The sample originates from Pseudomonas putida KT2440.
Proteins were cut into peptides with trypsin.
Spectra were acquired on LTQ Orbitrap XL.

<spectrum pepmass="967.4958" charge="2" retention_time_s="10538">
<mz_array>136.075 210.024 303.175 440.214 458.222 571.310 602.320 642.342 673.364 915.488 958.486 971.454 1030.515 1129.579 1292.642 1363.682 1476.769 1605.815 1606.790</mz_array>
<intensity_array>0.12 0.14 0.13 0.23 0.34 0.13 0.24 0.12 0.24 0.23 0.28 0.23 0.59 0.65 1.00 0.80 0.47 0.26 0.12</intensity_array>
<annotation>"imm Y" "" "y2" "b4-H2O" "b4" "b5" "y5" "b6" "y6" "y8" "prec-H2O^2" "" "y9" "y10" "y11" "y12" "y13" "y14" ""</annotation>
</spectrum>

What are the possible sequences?
EAKELAYVDEIAGLEQR (prob. 99%)

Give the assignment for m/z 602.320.
The peak at m/z 602.320 is y5: the last 5 residues (GLEQR), charge 1+.

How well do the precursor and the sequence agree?
Error -1.1 ppm vs. calculated m/z 967.4969.